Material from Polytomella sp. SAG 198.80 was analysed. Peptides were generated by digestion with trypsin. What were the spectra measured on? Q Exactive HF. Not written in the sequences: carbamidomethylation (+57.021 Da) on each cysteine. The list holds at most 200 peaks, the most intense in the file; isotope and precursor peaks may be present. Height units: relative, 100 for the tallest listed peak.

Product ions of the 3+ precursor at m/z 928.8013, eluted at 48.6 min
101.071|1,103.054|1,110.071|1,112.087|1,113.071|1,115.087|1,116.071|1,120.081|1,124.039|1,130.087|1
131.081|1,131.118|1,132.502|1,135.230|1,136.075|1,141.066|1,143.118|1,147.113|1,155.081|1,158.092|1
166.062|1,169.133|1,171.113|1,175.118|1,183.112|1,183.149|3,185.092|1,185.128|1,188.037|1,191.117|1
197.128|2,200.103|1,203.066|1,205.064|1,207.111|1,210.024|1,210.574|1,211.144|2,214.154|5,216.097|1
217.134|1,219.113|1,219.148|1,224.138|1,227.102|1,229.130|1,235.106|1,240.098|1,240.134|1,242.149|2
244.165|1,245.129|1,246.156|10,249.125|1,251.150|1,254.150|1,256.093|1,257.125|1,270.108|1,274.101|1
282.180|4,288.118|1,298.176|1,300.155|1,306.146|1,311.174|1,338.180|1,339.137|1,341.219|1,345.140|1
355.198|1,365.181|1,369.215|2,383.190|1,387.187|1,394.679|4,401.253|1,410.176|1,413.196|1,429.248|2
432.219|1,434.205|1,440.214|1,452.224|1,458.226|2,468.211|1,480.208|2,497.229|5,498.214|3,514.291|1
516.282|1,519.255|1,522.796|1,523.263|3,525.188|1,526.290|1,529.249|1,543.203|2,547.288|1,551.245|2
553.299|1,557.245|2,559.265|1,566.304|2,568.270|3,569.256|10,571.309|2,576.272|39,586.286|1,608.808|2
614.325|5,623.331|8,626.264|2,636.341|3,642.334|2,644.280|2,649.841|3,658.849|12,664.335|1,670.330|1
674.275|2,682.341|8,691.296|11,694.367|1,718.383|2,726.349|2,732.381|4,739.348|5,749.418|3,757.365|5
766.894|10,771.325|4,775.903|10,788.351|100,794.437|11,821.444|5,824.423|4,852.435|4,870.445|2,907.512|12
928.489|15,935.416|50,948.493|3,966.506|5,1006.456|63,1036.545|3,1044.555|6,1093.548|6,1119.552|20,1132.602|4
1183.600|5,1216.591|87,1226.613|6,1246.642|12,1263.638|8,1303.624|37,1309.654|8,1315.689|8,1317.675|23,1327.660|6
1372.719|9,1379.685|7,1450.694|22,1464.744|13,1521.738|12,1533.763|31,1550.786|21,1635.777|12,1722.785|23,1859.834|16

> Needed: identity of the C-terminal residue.
Arginine, symbol R.

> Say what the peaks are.
175.118: y1, 246.156: y2, 432.219: y4, 519.255: y5, 576.272: y6, 691.296: y7, 788.351: y8, 394.679: y8²⁺, 935.416: y9, 468.211: y9²⁺, 1006.456: y10, 1119.552: y11, 1216.591: y12, 608.808: y12²⁺, 1303.624: y13, 1450.694: y14, 1521.738: y15, 1635.777: y16, 1722.785: y17, 1859.834: y18, 242.149: b2, 586.286: b6, 158.092: y1-NH3, 229.130: y2-NH3, 674.275: y7-NH3, 771.325: y8-NH3, 224.138: b2-H2O, 383.190: b4-NH3, 497.229: b5-H2O, 498.214: b5-NH3, 568.270: b6-H2O, 569.256: b6-NH3, 682.341: b7-NH3, 794.437: b8-H2O, 907.512: b9-H2O, 522.796: b10-H2O²⁺, 1132.602: b11-NH3, 566.304: b11-H2O²⁺, 1246.642: b12-NH3, 623.331: b12-H2O²⁺, 1317.675: b13-NH3, 658.849: b13-H2O²⁺, 1464.744: b14-NH3, 732.381: b14-H2O²⁺, 1550.786: b15-H2O, 775.903: b15-H2O²⁺, 824.423: b16-H2O²⁺, 101.071: a1, 214.154: a2, 143.118: int LG-CO, 171.113: int LG, 183.149: int PI-CO, 185.092: int SP, 185.128: int AL, 191.117: int AF-CO, 207.111: int FS-CO, 211.144: int PI, 216.097: int GSA, 217.134: int FP-CO, 219.113: int AF, 235.106: int FS, 245.129: int FP, 251.150: int LH, 256.093: int GTD-H2O, 270.108: int PDG, 274.101: int GTD, 282.180: int PIA, 288.118: int TDA, 298.176: int SPI, 300.155: int DAL, 306.146: int AFS, 338.180: int LHS, 345.140: int GTDA, 369.215: int SPIA, 387.187: int LGTD, 410.176: int HSNA, 429.248: int PIAF, 452.224: int LHSN, 543.203: int PDGSAD, 110.071: Imm-H, 112.087: Imm-R-NH3, 120.081: Imm-F

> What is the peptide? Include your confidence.
#1 QLGTDALILHSNAFSPIAFPDGSADAR	0.99

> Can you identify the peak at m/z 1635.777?
Identity of m/z 1635.777: y16 - the last 16 residues (NAFSPIAFPDGSADAR), charge 1+.